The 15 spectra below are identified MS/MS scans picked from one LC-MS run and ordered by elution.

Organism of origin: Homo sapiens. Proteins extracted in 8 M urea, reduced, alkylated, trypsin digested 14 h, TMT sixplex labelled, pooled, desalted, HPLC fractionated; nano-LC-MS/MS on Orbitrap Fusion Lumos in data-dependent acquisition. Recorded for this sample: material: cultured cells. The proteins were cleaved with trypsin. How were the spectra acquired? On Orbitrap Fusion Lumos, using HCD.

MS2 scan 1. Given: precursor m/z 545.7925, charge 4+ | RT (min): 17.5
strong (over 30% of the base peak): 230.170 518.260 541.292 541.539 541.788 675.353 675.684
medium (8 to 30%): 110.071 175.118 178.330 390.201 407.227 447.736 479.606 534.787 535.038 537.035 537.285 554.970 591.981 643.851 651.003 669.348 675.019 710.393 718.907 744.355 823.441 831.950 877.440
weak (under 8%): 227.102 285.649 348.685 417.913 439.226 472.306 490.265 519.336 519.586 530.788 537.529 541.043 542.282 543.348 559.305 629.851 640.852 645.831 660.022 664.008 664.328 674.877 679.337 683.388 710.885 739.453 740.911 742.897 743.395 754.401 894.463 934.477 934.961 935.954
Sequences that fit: {"[+229.1629]-C[+57.0215]QPEANK[+229.1629]PTHNNRR": "near certain, 99%"}
Precursor neutral mass: 2179.141 Da
Annotation:
541.539,parent-NH3^4
541.788,parent-NH3^4 isotope
518.260,b2
230.170,intact tag
541.292,b10^3
479.606,y10^3
175.118,y1
643.851,b7^2
669.348,b13^3
744.355,b4
554.970,y12^3
831.950,y12^2
390.201,b1
877.440,y7-NH3
718.907,y10^2
447.736,y7^2
110.071,immonium H
823.441,y12-NH3^2
710.393,y10-NH3^2
542.282,y4-NH3
683.388,y9^2
674.877,y9-NH3^2
679.337,y5-NH3
543.348,int. ANK[+229.1629]
894.463,y7
439.226,y7-NH3^2
472.306,int. NK[+229.1629]
743.395,b9^2 isotope
490.265,a2
417.913,y8^3
227.102,int. PE
559.305,y4
348.685,y5^2
742.897,b9^2

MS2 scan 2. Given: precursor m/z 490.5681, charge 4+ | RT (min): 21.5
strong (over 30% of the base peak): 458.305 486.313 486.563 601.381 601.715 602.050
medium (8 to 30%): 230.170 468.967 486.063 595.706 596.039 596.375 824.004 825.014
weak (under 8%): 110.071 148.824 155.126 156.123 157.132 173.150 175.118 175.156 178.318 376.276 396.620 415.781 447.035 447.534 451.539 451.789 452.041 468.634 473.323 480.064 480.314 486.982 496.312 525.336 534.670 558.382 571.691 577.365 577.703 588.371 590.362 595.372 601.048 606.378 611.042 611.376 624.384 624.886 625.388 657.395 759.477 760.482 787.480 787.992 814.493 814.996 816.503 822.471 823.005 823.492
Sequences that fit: {"[+229.1629]-REQEK[+229.1629]K[+229.1629]PK[+229.1629]": "very likely, 90%"}
Precursor neutral mass: 1958.243 Da
Annotation:
486.313,parent-NH3^4
486.563,parent-NH3^4 isotope
230.170,intact tag
486.063,parent-H2O^4
473.323,y2
376.276,y1
525.336,y7^3
496.312,b6^3
396.620,y4^3

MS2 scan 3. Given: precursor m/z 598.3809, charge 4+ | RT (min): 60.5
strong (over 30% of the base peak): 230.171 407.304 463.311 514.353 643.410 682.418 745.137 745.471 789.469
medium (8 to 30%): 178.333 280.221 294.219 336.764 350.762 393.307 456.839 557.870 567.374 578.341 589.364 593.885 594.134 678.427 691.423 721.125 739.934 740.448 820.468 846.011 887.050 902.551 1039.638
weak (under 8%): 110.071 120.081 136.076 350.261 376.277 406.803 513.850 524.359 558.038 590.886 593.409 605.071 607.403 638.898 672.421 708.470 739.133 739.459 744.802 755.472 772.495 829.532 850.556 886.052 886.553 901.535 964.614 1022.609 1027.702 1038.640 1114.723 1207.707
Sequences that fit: {"[+229.1629]-K[+229.1629]LIVDSVK[+229.1629]ELDSK[+229.1629]": "near certain, 99%"}
Precursor neutral mass: 2389.494 Da
Annotation:
514.353,b5^2
643.410,b11^3
682.418,y8^2
789.469,y10^2
463.311,y2
407.304,b3^2
230.171,intact tag
350.762,b2^2
739.934,y9^2
567.374,b9^3
691.423,y4
820.468,y5
593.885,parent-H2O^4
578.341,y3
846.011,y11^2
294.219,b1^2
557.870,b6^2
589.364,y6^2
456.839,b4^2
594.134,parent-NH3^4
902.551,y12^2
964.614,b11^2
1027.702,b5
376.277,y1
605.071,b10^3
607.403,b7^2
638.898,y7^2
524.359,b8^3
672.421,b12^3
850.556,b9^2
1114.723,b6

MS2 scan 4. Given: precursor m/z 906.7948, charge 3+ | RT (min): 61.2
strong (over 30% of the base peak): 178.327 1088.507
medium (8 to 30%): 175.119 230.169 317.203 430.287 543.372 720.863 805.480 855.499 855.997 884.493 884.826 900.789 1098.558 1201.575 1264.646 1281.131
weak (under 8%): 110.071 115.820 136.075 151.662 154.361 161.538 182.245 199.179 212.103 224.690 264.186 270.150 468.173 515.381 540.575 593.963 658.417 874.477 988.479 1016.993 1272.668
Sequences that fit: {"[+229.1629]-SLLPNYTMEGERPEEGVAGGLNR": "very likely, 90%"}
Precursor neutral mass: 2717.363 Da
Annotation:
1088.507,y20^2
230.169,intact tag
543.372,b3
430.287,b2
1098.558,y11
175.119,y1
1201.575,y22^2
317.203,b1
720.863,y14^2
900.789,parent-H2O^3
988.479,b15^2
515.381,a3
1016.993,b16^2
136.075,immonium Y

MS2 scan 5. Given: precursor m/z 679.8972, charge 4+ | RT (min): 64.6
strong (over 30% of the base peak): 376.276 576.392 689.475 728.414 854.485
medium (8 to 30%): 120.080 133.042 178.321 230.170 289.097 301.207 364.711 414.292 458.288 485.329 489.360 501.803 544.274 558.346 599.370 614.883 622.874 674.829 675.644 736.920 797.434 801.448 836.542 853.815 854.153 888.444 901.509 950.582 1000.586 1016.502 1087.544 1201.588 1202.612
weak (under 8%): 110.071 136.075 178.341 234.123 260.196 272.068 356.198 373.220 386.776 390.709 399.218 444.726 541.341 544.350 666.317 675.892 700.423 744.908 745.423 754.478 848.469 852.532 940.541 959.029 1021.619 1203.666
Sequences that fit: {"[+229.1629]-K[+229.1629]NVDSILEDYANYK[+229.1629]K[+229.1629]": "near certain, 99%"}
Precursor neutral mass: 2715.560 Da
Annotation:
376.276,y1
728.414,b9-NH3^2
458.288,b4^2
230.170,intact tag
736.920,b9^2
622.874,y6^2
501.803,b5^2
675.644,parent-NH3^4
558.346,b6^2
901.509,y11^2
614.883,b7^2
801.448,y9^2
744.908,y8^2
136.075,immonium Y
675.892,parent-NH3^4 isotope
541.341,y5^2
959.029,y12^2

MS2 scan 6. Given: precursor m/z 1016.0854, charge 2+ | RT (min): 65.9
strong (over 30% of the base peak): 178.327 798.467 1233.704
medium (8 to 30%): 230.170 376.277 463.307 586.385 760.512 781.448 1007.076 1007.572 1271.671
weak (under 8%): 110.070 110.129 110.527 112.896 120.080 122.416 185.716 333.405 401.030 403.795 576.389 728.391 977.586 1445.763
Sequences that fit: {"[+229.1629]-SLRPDPNFDALISK[+229.1629]": "very likely, 90%"}
Precursor neutral mass: 2030.156 Da
Annotation:
798.467,b5
1233.704,y9
230.170,intact tag
1007.572,parent-NH3^2
760.512,y5
1271.671,b9
463.307,y2
781.448,b5-NH3
376.277,y1
586.385,b3
1007.076,parent-H2O^2
728.391,b11^2
1445.763,y11
576.389,y3
120.080,immonium F

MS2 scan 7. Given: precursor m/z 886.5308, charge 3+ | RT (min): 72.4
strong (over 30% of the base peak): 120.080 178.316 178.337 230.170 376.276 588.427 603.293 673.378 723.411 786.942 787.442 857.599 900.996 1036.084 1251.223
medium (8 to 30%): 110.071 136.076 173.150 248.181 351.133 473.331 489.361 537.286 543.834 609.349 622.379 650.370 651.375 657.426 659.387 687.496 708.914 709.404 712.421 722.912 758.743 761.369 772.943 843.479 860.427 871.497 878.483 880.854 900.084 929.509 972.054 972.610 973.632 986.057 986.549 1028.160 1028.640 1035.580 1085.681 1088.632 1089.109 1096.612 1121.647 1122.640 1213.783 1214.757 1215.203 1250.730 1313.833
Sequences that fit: {"[+229.1629]-GGSGDSAVK[+229.1629]QVQIDGLVVLK[+229.1629]": "near certain, 99%"}
Precursor neutral mass: 2656.571 Da
Annotation:
230.170,intact tag
376.276,y1
673.378,b10^2
900.996,b14^2
857.599,y6
603.293,b5
787.442,b12^2 isotope
588.427,y3
786.942,b12^2
723.411,b11^2 isotope
489.361,y2
722.912,b11^2
609.349,b9^2
929.509,b15^2
687.496,y4
880.854,parent-NH3^3
843.479,b13^2
860.427,b8
986.057,b16^2
1085.681,y16^2
1213.783,y9
761.369,b7
1028.160,y15^2
1035.580,b17^2

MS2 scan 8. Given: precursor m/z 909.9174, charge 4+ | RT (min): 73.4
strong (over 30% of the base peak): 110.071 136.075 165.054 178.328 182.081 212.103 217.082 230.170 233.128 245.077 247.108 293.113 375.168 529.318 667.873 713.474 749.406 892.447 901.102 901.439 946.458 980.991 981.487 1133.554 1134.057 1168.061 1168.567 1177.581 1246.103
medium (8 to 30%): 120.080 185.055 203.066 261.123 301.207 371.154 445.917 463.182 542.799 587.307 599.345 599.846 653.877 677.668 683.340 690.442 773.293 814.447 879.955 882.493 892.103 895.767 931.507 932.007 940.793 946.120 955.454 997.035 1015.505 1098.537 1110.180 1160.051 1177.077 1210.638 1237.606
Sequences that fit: {"[+229.1629]-AIDGLDRNLHYFNSDSFASHPNYPYSDEY": "near certain, 99%"}
Precursor neutral mass: 3635.640 Da
Annotation:
110.071,immonium H
529.318,b3
1168.567,b19-NH3^2
136.075,immonium Y
901.439,b22^3 isotope
667.873,b10^2
293.113,y2-H2O
182.081,y1
981.487,b15^2 isotope
1134.057,b18^2 isotope
980.991,b15^2
1177.581,b19^2 isotope
901.102,b22^3
375.168,int. PNY
749.406,b11^2
1168.061,b19-H2O^2
212.103,int. PN
1133.554,b18^2
233.128,int. YP-CO
230.170,intact tag
245.077,int. DE
217.082,int. DE-CO
814.447,b6
955.454,b23^3
203.066,int. SD
599.846,b9^2 isotope
879.955,b13^2
599.345,b9^2
120.080,immonium F
683.340,b16^3
463.182,int. PYSD
1177.077,b19^2
773.293,y6
261.123,int. YP
301.207,b1
1015.505,b16-H2O^2
185.055,int. SD-H2O
542.799,b8^2

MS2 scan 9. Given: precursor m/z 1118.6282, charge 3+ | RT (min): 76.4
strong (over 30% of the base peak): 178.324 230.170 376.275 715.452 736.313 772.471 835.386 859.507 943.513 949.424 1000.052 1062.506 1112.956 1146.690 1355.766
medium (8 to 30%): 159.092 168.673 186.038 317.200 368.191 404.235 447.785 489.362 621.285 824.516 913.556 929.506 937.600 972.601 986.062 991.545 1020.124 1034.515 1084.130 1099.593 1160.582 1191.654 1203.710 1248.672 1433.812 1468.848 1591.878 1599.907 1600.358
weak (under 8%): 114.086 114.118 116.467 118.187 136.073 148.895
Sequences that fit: {"[+229.1629]-SSGC[+57.0215]DVNLPGVNVK[+229.1629]LPTGQISGPEIK[+229.1629]": "near certain, 99%"}
Precursor neutral mass: 3352.863 Da
Annotation:
736.313,b5
1062.506,b8
943.513,b14^2
949.424,b7
230.170,intact tag
1355.766,y11
859.507,y6
1146.690,y18^2
376.275,y1
1000.052,b15^2
1112.956,parent-NH3^3
715.452,y4
772.471,y5
835.386,b6
1034.515,a8
489.362,y2
824.516,int. PGVNVK[+229.1629]
1468.848,y12
972.601,y7
1191.654,b19^2
368.191,int. PGVN
404.235,b2
1020.124,y15^2
317.200,b1
913.556,y13^2
991.545,b15-NH3^2
621.285,b4

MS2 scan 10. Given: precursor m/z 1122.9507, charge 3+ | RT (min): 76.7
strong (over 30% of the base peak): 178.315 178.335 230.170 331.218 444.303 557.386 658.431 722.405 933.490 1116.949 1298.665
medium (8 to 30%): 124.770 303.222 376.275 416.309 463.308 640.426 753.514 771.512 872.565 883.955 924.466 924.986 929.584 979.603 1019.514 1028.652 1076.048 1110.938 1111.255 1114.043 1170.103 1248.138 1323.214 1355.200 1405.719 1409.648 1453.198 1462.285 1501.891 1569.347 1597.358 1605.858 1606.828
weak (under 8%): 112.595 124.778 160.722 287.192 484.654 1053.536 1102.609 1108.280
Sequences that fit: {"[+229.1629]-TILTLTGVSTLGDVK[+229.1629]NNQESDC[+57.0215]VSK[+229.1629]": "near certain, 99%"}
Precursor neutral mass: 3365.830 Da
Annotation:
933.490,y12^2
230.170,intact tag
658.431,b4
557.386,b3
444.303,b2
1116.949,parent-H2O^3
1298.665,y20^2
331.218,b1
722.405,y4
1248.138,y19^2
872.565,b6
771.512,b5
1170.103,y17^2
463.308,y2
929.584,b7
1405.719,y22^2
376.275,y1
1028.652,b8
924.466,y6
883.955,y11^2
1019.514,y14^2
1462.285,y23^2
1323.214,b21^2
753.514,b5-H2O
416.309,a2
1355.200,y21^2
1076.048,y15^2
1409.648,y10
979.603,b15^2
303.222,a1
924.986,y12-NH3^2
640.426,b4-H2O

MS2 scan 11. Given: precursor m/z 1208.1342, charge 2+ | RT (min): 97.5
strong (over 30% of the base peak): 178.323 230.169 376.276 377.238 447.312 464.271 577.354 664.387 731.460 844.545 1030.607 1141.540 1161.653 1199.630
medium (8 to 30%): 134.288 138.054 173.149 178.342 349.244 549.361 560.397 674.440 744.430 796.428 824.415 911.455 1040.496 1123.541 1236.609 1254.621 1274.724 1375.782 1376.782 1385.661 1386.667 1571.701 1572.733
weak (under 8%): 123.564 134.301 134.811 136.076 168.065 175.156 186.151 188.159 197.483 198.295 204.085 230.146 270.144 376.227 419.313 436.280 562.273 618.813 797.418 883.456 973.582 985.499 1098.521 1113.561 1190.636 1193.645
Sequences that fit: {"[+229.1629]-FSLSC[+57.0215]SETLMGELGNIAK[+229.1629]": "near certain, 99%"}
Precursor neutral mass: 2414.254 Da
Annotation:
230.169,intact tag
376.276,y1
447.312,y2
1199.630,parent-NH3^2
1030.607,y8
464.271,b2
731.460,y5
577.354,b3
844.545,y6
1141.540,b8
377.238,b1
664.387,b4
1161.653,y9
1040.496,b7
1254.621,b9
824.415,b5
1386.667,b10 isotope
1385.661,b10
349.244,a1
911.455,b6
549.361,a3
1376.782,y11 isotope
560.397,y3
1274.724,y10
674.440,y4
1375.782,y11
1236.609,b9-H2O
796.428,y13^2
973.582,y7
883.456,a6
436.280,a2

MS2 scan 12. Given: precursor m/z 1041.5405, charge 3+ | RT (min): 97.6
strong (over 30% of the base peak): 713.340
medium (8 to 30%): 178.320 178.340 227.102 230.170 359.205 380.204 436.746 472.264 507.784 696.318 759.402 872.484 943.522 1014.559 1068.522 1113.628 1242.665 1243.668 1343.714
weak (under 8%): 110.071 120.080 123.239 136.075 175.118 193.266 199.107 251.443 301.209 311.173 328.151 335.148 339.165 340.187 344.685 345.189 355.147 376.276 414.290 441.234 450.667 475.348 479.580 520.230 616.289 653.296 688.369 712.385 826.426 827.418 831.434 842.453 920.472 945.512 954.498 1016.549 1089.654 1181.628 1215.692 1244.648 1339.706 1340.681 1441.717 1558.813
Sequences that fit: {"[+229.1629]-AIC[+57.0215]NALAAVETPEITSALNQLPPC[+57.0215]PSR": "near certain, 99%"}
Precursor neutral mass: 3121.600 Da
Annotation:
713.340,y6
1014.559,b8
943.522,b7
759.402,b5
872.484,b6
1113.628,b9
227.102,int. PE
230.170,intact tag
1243.668,b10 isotope
359.205,y3
1343.714,b11
1242.665,b10
1068.522,y9
696.318,y6-NH3
826.426,y7
1181.628,y10
340.187,int. PEI
175.118,y1
616.289,y5
688.369,b4
414.290,b2
954.498,y8
199.107,int. TP
328.151,int. ETP
441.234,int. TPEI
301.209,b1

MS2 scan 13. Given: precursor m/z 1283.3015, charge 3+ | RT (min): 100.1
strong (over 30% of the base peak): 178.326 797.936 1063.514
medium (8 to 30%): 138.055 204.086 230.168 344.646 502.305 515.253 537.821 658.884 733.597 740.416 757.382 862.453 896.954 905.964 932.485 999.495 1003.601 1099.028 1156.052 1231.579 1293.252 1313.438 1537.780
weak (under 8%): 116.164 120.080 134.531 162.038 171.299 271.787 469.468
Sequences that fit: {"[+229.1629]-K[+229.1629]MAVDALEYDESAEDANPAGALEEILENPER": "very likely, 90%"}
Precursor neutral mass: 3846.883 Da
Annotation:
797.936,b10^2
1063.514,b15^2
1537.780,y14
1156.052,b17^2
502.305,b5^2
862.453,b11^2
658.884,b8^2
932.485,b13-H2O^2
740.416,b9^2
905.964,b12^2
757.382,y6
999.495,y8
537.821,b6^2
896.954,b12-H2O^2
1003.601,b5
515.253,y4
1099.028,b16^2
1231.579,b19-NH3^2
230.168,intact tag

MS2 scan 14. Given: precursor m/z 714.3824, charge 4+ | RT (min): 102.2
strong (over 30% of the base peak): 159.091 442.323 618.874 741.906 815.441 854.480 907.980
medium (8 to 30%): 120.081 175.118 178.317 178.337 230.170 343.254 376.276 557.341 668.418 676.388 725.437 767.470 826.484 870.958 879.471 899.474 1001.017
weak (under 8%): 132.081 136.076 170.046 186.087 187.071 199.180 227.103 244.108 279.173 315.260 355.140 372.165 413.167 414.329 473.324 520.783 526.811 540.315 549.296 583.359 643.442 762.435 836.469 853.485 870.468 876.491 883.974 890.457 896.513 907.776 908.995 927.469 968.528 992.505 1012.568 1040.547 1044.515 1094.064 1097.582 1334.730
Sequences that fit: {"[+229.1629]-IVPEGEWGQFMDALREPLPATLR": "near certain, 99%"}
Precursor neutral mass: 2853.500 Da
Annotation:
907.980,y16^2
854.480,b6
159.091,immonium W
815.441,y14^2
442.323,b2
618.874,y11^2
741.906,y13^2
1001.017,y17^2
879.471,y15^2
725.437,b5
668.418,b4
676.388,y12^2
343.254,b1
870.958,y15-NH3^2
557.341,y5
767.470,y7
230.170,intact tag
120.081,immonium F
826.484,a6
175.118,y1
899.474,y16-NH3^2
315.260,a1
896.513,y8
414.329,a2
836.469,b6-H2O
1040.547,b7
1097.582,b8
870.468,y15-H2O^2
540.315,y5-NH3
227.103,int. PE
1094.064,y19^2
187.071,int. EG
526.811,y9^2
992.505,y17-NH3^2
279.173,y5^2
372.165,int. WGQ
1334.730,y12-NH3
583.359,y10^2
186.087,int. GQ
413.167,int. PEGE
1012.568,a7
1044.515,b16^2
244.108,int. WG

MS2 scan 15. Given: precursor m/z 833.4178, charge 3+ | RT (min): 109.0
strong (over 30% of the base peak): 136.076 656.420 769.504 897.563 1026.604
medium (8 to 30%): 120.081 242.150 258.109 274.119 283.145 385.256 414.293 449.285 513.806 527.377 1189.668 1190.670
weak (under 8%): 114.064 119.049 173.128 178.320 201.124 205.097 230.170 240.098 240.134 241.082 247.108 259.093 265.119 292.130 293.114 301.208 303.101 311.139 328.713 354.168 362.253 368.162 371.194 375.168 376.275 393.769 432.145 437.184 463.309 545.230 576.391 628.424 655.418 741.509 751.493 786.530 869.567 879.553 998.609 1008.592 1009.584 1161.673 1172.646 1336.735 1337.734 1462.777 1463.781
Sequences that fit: {"[+42.0106]-MEELSSVGEQVFAAEC[+57.0215]ILSK[+229.1629]": "very likely, 90%"}
Precursor neutral mass: 2497.232 Da
Annotation:
120.081,immonium F
432.145,b3
576.391,y3
463.309,y2
230.170,intact tag
376.275,y1
303.101,b2
545.230,b4